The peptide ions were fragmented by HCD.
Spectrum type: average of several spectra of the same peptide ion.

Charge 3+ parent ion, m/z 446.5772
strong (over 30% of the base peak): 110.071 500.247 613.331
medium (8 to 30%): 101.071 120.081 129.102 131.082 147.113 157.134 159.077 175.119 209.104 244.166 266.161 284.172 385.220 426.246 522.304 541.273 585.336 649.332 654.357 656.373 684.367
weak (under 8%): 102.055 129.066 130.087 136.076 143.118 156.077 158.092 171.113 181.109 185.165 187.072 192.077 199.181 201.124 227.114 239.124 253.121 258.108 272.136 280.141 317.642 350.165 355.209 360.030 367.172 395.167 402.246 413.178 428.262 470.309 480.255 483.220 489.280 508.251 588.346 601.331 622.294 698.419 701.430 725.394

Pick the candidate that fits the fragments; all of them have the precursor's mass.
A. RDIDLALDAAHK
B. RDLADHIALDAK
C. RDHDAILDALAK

A, namely RDIDLALDAAHK.

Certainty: 99%
Identified fragments: y1 (147.11); y2 (284.17); y3 (355.21); y4 (426.25); y5 (541.27); y6 (654.36); y7 (725.39); b2 (272.14); b3 (385.22); b4 (500.25); b5 (613.33); b6 (684.37); y1-18 (129.10); y1-17 (130.09); y2-18 (266.16); b4-17 (483.22); a5 (585.34); a6 (656.37); internal DA-28 (159.08); internal AH-28 (181.11); internal DA (187.07); internal AH (209.10); internal DAA (258.11); internal AAH (280.14); internal DAAH (395.17); imm H (110.07)